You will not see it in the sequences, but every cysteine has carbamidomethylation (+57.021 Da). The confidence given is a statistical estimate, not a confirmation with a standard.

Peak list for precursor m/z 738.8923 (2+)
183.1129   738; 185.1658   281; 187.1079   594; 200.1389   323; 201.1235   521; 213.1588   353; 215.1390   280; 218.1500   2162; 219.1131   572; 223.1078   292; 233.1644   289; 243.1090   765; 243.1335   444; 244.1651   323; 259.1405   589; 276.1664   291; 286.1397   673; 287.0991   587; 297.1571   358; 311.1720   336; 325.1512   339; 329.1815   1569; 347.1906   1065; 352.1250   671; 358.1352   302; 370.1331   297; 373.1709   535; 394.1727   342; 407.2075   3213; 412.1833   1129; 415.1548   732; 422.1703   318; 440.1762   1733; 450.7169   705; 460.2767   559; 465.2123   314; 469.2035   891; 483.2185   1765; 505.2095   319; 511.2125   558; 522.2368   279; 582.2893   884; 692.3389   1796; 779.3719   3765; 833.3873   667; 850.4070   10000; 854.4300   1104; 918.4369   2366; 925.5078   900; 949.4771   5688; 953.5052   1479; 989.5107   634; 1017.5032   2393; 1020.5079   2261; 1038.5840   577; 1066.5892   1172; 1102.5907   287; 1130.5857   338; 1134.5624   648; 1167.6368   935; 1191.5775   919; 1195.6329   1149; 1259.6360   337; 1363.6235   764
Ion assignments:
- b2-CH4SO, 183.1129
- y2-H2O, 200.1389
- y2-NH3, 201.1235
- y2, 218.1500
- a2, 219.1131
- y3-H2O, 329.1815
- y3, 347.1906
- b8-H2O^2, 450.7169
- y4, 460.2767
- b8, 918.4369
- b9-CH4SO, 953.5052
- a9, 989.5107
- b9, 1017.5032
- b10-CH4SO, 1066.5892
- a10, 1102.5907
- b10, 1130.5857
- b11-CH4SO, 1195.6329
- b11, 1259.6360
Putative peptide: M(ox)VDRDITAVIEAK
ID confidence: high
Alternatives: none close
Elemental formula: C62H109N17O22S
Monoisotopic mass: 1475.7654 Da
Mass error: +3.2 ppm
Explained intensity: 26%
Bonds covered: 4 of 12
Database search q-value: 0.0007
Protein match: Paraflagellar rod protein-like protein (LMXM_27_1850, E9AZ87)
Location: 252-264
Species: Leishmania mexicana

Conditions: The biological material was derived from Leishmania mexicana MHOM/GT/2001/U1103. Experimental condition: strain: MHOM/GT/2001/U1103 Cas9 T7; material: flagellar skeletons (axonemes) of promastigotes; genotype: parental (Cas9 T7); extract: detergent- and salt-insoluble flagellar skeleton fraction. Enzyme: trypsin. Setup: Q Exactive, HCD.